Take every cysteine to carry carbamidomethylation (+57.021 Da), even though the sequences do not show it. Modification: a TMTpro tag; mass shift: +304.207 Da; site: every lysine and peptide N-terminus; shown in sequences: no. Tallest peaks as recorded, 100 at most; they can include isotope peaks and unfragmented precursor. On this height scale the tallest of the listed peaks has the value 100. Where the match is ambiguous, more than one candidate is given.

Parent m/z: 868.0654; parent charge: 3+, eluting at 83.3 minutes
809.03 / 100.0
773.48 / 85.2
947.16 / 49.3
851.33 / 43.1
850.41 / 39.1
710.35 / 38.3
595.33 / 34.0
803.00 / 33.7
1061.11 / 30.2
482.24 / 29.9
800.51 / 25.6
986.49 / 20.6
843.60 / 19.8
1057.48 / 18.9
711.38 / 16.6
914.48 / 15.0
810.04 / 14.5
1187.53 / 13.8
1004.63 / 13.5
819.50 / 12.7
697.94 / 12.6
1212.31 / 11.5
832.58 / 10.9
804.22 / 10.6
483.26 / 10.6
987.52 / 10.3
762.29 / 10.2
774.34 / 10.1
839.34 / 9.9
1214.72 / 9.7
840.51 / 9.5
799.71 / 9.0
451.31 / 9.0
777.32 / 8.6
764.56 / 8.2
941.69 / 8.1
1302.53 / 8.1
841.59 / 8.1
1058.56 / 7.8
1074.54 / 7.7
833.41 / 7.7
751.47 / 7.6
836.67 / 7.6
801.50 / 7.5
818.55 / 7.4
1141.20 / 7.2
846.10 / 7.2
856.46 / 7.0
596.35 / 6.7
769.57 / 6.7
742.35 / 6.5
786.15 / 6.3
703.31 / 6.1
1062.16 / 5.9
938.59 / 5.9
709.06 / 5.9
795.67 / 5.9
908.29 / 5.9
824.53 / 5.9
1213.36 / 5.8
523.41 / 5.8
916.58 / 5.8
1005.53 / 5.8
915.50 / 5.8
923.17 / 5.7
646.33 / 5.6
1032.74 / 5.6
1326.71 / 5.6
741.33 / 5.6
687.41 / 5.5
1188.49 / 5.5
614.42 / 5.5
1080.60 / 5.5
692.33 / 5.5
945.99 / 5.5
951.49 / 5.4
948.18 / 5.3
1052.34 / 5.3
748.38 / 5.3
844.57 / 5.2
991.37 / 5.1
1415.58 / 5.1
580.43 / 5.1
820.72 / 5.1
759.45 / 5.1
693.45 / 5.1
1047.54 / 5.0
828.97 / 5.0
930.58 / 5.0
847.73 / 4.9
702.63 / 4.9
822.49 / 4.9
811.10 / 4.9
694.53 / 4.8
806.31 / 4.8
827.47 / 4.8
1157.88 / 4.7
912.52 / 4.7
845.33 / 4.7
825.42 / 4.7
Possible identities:
1. TDETYCIDNEALYDICFR | near certain
Modifications: only the fixed ones
Chemical formula: C106[13C]7H169N25[15N]2O39S2
Explained intensity: 47%
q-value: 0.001
Observed mass: 2601.174 Da
Cleavage: one end was not made by the enzyme
Marked peaks: 809.03 is b11++; 773.48 is b10++; 947.16 is b13++; 710.35 is y5+; 595.33 is y4+; 1061.11 is b15++; 482.24 is y3+; 986.49 is y7+; 1057.48 is y8+; 711.38 is y5+ 13C; 914.48 is b5+; 1187.53 is b7+; 1004.63 is b14++; 483.26 is y3+ 13C; 987.52 is y7+ 13C; 1214.72 is b17++; 1302.53 is b8+; 1058.56 is y8+ 13C; 1074.54 is b6+; 751.47 is b4+; 596.35 is y4+ 13C; 915.50 is b5+ 13C; 1188.49 is b7+ 13C; 692.33 is y5-H2O+; 1415.58 is y11+

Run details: Organism of origin: Homo sapiens. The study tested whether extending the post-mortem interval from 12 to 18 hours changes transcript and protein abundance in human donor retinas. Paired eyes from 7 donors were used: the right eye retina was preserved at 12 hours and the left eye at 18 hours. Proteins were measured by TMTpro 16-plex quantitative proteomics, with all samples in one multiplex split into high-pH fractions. Sample conditions: material: retina (macular punch inferior to fovea); mixed in multiplex: post-mortem interval 12 h and 18 h, 7 donors; fraction: high pH fraction 20% acetonitrile. Digestion protease: trypsin. The instrument in this experiment was Orbitrap Eclipse; ions were fragmented by CID. Fragment tolerance: 0.5 m/z.